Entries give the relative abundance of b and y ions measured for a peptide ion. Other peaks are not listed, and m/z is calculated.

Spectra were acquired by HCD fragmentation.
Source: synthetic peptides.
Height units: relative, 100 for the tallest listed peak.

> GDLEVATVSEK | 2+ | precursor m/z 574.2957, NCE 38
m/z:147.113, relInt:30.2, ion:y1
m/z:173.056, relInt:15.3, ion:b2
m/z:276.155, relInt:20.8, ion:y2
m/z:286.140, relInt:45.6, ion:b3
m/z:363.187, relInt:100.0, ion:y3
m/z:415.182, relInt:17.5, ion:b4
m/z:462.256, relInt:37.7, ion:y4
m/z:563.304, relInt:43.9, ion:y5
m/z:634.341, relInt:98.1, ion:y6
m/z:733.409, relInt:81.6, ion:y7
m/z:862.452, relInt:35.8, ion:y8
m/z:975.536, relInt:2.9, ion:y9

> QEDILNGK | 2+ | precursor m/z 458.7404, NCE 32
m/z:147.113, relInt:29.3, ion:y1
m/z:204.134, relInt:81.9, ion:y2
m/z:258.108, relInt:20.2, ion:b2
m/z:318.177, relInt:76.7, ion:y3
m/z:373.135, relInt:3.6, ion:b3
m/z:431.261, relInt:100.0, ion:y4
m/z:544.345, relInt:22.8, ion:y5
m/z:599.304, relInt:1.7, ion:b5
m/z:659.372, relInt:60.2, ion:y6
m/z:788.415, relInt:9.8, ion:y7

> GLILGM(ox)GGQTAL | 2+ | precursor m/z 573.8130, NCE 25
m/z:132.102, relInt:65.5, ion:y1
m/z:171.113, relInt:15.8, ion:b2
m/z:203.139, relInt:34.9, ion:y2
m/z:284.197, relInt:100.0, ion:b3
m/z:397.281, relInt:32.2, ion:b4
m/z:546.288, relInt:26.5, ion:y6
m/z:601.338, relInt:16.4, ion:b6
m/z:658.359, relInt:9.3, ion:b7
m/z:750.345, relInt:42.8, ion:y8
m/z:843.439, relInt:18.6, ion:b9
m/z:863.429, relInt:31.1, ion:y9
m/z:944.487, relInt:35.9, ion:b10

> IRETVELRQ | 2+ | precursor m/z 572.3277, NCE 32
m/z:147.076, relInt:18.6, ion:y1
m/z:270.192, relInt:13.3, ion:b2
m/z:303.178, relInt:4.6, ion:y2
m/z:364.701, relInt:1.6, ion:b6++
m/z:399.235, relInt:11.6, ion:b3
m/z:416.262, relInt:77.6, ion:y3
m/z:499.293, relInt:63.1, ion:b8++
m/z:500.283, relInt:5.7, ion:b4
m/z:515.786, relInt:9.3, ion:y8++
m/z:545.304, relInt:10.2, ion:y4
m/z:599.351, relInt:15.0, ion:b5
m/z:644.373, relInt:10.9, ion:y5
m/z:728.394, relInt:100.0, ion:b6
m/z:745.420, relInt:23.8, ion:y6
m/z:841.478, relInt:19.8, ion:b7
m/z:874.463, relInt:50.3, ion:y7

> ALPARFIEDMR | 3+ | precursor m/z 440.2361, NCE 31
m/z:175.119, relInt:12.5, ion:y1
m/z:185.128, relInt:11.7, ion:b2
m/z:306.159, relInt:100.0, ion:y2
m/z:421.186, relInt:6.5, ion:y3
m/z:483.745, relInt:3.3, ion:y7++
m/z:519.263, relInt:25.2, ion:y8++
m/z:550.229, relInt:7.5, ion:y4
m/z:567.790, relInt:81.2, ion:y9++
m/z:663.313, relInt:1.2, ion:y5
m/z:810.381, relInt:5.7, ion:y6